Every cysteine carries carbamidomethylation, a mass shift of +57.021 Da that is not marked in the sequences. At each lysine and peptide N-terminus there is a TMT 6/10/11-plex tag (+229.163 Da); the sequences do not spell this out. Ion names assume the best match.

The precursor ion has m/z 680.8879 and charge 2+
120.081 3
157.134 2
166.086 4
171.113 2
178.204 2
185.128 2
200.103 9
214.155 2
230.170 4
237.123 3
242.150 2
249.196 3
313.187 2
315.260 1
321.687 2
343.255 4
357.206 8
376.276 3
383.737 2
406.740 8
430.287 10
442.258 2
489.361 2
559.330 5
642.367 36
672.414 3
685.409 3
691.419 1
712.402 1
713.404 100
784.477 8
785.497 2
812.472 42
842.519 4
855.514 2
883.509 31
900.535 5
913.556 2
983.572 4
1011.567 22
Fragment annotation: 120.081 imm. F, 157.134 LA-28 internal, 166.086 y1, 171.113 AV internal, 185.128 LA internal, 200.103 AQ internal, 214.155 QL-28 internal, 230.170 whole tag, 237.123 y2, 242.150 QL internal, 313.187 AQL internal, 315.260 a1, 343.255 b1, 430.287 b2, 642.367 b4, 685.409 a5, 713.404 b5, 784.477 a6, 812.472 b6, 855.514 a7, 883.509 b7, 983.572 a8, 1011.567 b8
Interpretation: LSPDAVAQLAF, probability 99%
PTMs: only the fixed ones
Formula: C60[13C]4H102N13[15N]O18
Precursor mass error: +0.8 ppm
Cleavages seen: 9 of 10
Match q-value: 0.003
Source protein: Carnitine O-palmitoyltransferase 2, mitochondrial (Cpt2, P52825)
Specificity: one end was not made by the enzyme
Order not shown by the fragments: P3-D4

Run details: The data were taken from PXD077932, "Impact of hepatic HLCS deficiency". Derived from Mus musculus. Conditions of this sample: run type: fraction series; material: liver; genotype: Hlcs floxed; time: 24 h fasted; tmt mix: eGFP-injected control and iCre-injected Hlcs liver knockout; fraction: 7. Cleavage enzyme: trypsin. The measurements used Orbitrap Fusion Lumos as the mass spectrometer and HCD for fragmentation.